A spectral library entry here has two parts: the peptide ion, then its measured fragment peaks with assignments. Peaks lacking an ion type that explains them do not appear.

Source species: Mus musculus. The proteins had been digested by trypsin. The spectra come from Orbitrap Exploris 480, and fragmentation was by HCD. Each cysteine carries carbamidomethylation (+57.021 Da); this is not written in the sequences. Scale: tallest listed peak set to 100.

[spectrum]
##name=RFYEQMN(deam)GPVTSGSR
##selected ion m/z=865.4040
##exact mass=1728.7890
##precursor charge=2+
157.11 1% (y1-H2O); 175.12 4% (y1); 302.15 1% (y3-NH3); 389.18 2% (y4-NH3); 490.22 1% (y5-NH3); 596.28 4% (b4);
724.34 2% (b5); 742.39 2% (y8-H2O); 743.37 2% (y8-NH3); 760.39 100% (y8); 827.39 2% (a6); 855.38 3% (b6);
856.40 12% (precursor-H2O^2+); 856.89 29% (precursor-NH3^2+); 875.42 4% (y9); 953.38 5% (b7-NH3); 970.41 84% (b7); 1006.47 1% (y10);
1027.42 3% (b8); 1134.52 3% (y11); 1223.55 3% (b10); 1324.61 2% (b11); 1411.63 1% (b12); 1555.69 2% (b14);
1573.69 2% (y14)
Assignment confidence: very strong

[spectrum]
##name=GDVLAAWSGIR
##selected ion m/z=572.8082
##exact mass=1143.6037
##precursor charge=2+
157.13 4% (internal LA-CO); 159.09 5% (imm. W); 173.06 4% (b2); 175.12 8% (y1); 185.13 6% (internal LA); 185.16 6% (internal VL-CO);
213.16 5% (internal VL); 244.13 6% (a3); 254.12 2% (b3-H2O); 272.12 41% (b3); 284.20 2% (internal VLA); 345.23 7% (y3);
385.21 7% (b4); 415.23 2% (y4-NH3); 428.25 3% (y8-H2O^2+); 432.26 13% (y4); 456.25 6% (b5); 527.28 3% (b6);
601.31 2% (y5-NH3); 618.34 34% (y5); 671.37 2% (y6-H2O); 689.37 65% (y6); 760.41 100% (y7); 873.49 37% (y8);
972.56 2% (y9)
Assignment confidence: very strong

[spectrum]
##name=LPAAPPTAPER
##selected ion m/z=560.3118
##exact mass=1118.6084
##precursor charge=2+
175.12 27% (y1); 183.15 15% (a2); 211.14 12% (b2); 282.18 21% (b3); 304.16 6% (y2); 325.22 11% (a4);
353.22 14% (b4); 384.21 60% (y7^2+); 503.77 19% (y10^2+); 670.35 19% (y6); 767.40 100% (y7); 838.44 16% (y8);
909.48 27% (y9)
Assignment confidence: very strong

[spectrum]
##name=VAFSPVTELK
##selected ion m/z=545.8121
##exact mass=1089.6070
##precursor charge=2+
120.08 100% (imm. F); 129.10 19% (y1-H2O); 130.09 5% (y1-NH3); 143.12 69% (a2); 147.11 12% (y1); 169.13 6% (internal PV-CO);
171.11 70% (b2); 173.13 21% (internal VT-CO); 197.13 8% (internal PV); 201.12 15% (internal VT); 207.11 15% (internal FS-CO); 235.11 19% (internal FS);
260.20 10% (y2); 318.18 9% (b3); 343.71 37% (y6^2+); 389.24 7% (y3); 427.22 9% (internal PVTE); 451.75 5% (y8-H2O^2+);
490.29 18% (y4); 540.30 8% (internal PVTEL); 589.36 7% (y5); 686.41 88% (y6); 773.44 63% (y7); 902.49 5% (y8-H2O);
920.51 88% (y8); 991.55 41% (y9)
Assignment confidence: very strong